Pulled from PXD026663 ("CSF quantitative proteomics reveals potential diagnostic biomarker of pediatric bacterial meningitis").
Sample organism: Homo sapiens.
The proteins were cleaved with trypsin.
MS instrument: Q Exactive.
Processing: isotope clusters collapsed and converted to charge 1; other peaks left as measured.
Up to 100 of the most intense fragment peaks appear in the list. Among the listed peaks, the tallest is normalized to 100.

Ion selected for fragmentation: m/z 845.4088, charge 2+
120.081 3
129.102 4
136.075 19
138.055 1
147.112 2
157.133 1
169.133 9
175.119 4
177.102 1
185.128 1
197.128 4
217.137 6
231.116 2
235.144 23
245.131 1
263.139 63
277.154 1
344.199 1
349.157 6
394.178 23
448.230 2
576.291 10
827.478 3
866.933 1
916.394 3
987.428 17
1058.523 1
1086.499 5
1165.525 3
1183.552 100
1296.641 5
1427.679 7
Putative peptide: YVMLPVAD(-h2o)QDQC(cam)IR, 0.45 or YVMLPVADQD(-h2o)QC(cam)IR, 0.45
The site of the modification is ambiguous.
From protein: Haptoglobin (HP, P00738)
Location: 298-311
Observed mass: 1688.803 Da
Assignments for the first candidate:
175.12 → y1
448.23 → y3
576.29 → y4
916.39 → y7
987.43 → y8
1086.50 → y9
1183.55 → y10
1296.64 → y11
1427.68 → y12
263.14 → b2
394.18 → b3
245.13 → b2-H2O
235.14 → a2
169.13 → internal-PV-CO
197.13 → internal-PV
231.12 → internal-VM
344.20 → internal-VML
136.08 → imm Y